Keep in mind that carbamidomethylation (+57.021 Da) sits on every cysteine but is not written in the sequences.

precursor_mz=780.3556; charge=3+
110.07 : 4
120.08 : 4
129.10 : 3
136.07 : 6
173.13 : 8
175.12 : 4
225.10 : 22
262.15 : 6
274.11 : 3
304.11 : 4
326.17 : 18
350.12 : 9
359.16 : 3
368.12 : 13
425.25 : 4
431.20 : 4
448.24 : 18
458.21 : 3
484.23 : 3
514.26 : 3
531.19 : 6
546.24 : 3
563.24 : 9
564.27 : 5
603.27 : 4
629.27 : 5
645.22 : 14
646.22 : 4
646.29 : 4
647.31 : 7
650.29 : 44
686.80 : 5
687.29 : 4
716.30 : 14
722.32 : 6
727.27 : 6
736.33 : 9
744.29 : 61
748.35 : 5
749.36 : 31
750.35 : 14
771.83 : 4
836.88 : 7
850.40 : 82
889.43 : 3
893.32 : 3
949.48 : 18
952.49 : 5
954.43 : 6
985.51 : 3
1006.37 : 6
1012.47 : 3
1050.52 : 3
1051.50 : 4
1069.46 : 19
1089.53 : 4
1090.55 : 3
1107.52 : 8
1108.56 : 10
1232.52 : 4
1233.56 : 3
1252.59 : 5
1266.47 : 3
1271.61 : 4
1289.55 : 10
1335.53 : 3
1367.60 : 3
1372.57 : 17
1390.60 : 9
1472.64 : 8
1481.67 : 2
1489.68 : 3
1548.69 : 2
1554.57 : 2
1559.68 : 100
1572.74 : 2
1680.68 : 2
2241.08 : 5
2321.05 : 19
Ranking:
  DDHYNVPLDYGTVTVSDWSR, 99%
Modifications: none | Chemical formula: C103H147N27O36 | Error: -2.2 ppm | Explained intensity: 59% | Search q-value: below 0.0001 | Measured neutral mass: 2338.045 Da | Order not fixed by the main ion series: D1-H3, P7-L8, S16-D17
Fragment annotation: {"Imm-H": 110.07, "Imm-Y": 136.07, "y1": 175.12, "y2": 262.15, "internal-PLD": 326.17, "b3": 368.12, "y3-NH3": 431.20, "y3": 448.24, "b4": 531.19, "y4-NH3": 546.24, "b5": 645.22, "internal-PLDYGT": 647.31, "y5": 650.29, "b12-H2O++": 686.80, "b12-NH3++": 687.29, "a6": 716.30, "b6-NH3": 727.27, "b13-H2O++": 736.33, "b6": 744.29, "y6": 749.36, "b15-NH3++": 836.88, "y7": 850.40, "y8": 949.48, "b8": 954.43, "y9": 1050.52, "b9": 1069.46, "y10-H2O": 1089.53, "b10": 1232.52, "y11-H2O": 1252.59, "b11": 1289.55, "y12-H2O": 1367.60, "b12-H2O": 1372.57, "b12": 1390.60, "b13-NH3": 1472.64, "y13-NH3": 1481.67, "b13": 1489.68}

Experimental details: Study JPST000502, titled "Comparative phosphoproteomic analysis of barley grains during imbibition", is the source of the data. Conditions of this sample: organism: Hordeum vulgare; strain: Golden Promise; material: embryo; extract: phosphopeptide enrichment (HAMMOC, titania). Cleavage enzyme: trypsin. Run on TripleTOF 5600.